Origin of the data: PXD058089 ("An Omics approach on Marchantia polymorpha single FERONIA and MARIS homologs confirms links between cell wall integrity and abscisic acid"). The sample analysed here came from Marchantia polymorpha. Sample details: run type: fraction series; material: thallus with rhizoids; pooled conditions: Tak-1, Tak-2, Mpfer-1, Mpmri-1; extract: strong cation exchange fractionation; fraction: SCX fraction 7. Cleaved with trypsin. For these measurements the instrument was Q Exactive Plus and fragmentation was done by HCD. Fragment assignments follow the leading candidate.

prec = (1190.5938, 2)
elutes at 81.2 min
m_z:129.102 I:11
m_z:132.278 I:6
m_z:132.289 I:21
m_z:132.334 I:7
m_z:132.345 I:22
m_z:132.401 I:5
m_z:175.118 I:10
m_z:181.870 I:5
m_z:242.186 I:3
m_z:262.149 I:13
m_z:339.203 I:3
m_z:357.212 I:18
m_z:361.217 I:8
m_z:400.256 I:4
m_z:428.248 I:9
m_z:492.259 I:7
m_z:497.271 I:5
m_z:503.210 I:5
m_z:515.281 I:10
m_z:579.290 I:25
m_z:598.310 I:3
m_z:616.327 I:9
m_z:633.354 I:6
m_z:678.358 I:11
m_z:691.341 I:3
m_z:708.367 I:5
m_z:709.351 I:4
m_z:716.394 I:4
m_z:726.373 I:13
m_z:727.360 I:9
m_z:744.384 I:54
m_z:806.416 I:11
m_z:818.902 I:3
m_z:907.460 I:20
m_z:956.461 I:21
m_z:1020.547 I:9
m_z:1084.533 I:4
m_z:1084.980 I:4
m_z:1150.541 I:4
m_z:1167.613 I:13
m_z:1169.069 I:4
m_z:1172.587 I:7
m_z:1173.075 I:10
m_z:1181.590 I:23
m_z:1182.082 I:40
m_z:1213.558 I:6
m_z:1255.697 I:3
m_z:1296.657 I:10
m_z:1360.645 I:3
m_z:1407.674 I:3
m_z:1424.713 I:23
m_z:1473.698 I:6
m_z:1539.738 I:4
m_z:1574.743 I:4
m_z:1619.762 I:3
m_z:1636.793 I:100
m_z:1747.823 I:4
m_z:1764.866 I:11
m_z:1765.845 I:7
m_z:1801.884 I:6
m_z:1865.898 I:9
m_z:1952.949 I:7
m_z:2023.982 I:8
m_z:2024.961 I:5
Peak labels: 175.12 (y1) | 262.15 (y2) | 361.22 (y3) | 492.26 (y4) | 579.29 (y5) | 678.36 (y6) | 806.42 (y7) | 907.46 (y8) | 1020.55 (y9) | 1167.61 (y10) | 1296.66 (y11) | 1424.71 (y12) | 1539.74 (y13) | 1636.79 (y14) | 818.90 (y14^2+) | 1764.87 (y15) | 1865.90 (y16) | 1952.95 (y17) | 2023.98 (y18) | 242.19 (b2) | 357.21 (b3) | 428.25 (b4) | 515.28 (b5) | 616.33 (b6) | 744.38 (b7) | 956.46 (b9) | 1084.53 (b10) | 1213.56 (b11) | 1360.65 (b12) | 1801.88 (b16) | 1407.67 (y12-NH3) | 1619.76 (y14-NH3) | 1747.82 (y15-NH3) | 339.20 (b3-H2O) | 497.27 (b5-H2O) | 598.31 (b6-H2O) | 726.37 (b7-H2O) | 727.36 (b7-NH3) | 400.26 (a4) | 716.39 (a7) | 1181.59 (prec-H2O^2+) | 1182.08 (prec-NH3^2+)
Suggested sequence: KLDASTQPDQEFLTQVSMVSR - almost certain
Mods: none; Calculated monoisotopic mass: 2379.1740 Da; Precursor mass error: -0.4 ppm; Bond coverage: 19 of 20; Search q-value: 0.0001; Taxon: Marchantia polymorpha; Order taken from the database: K1-L2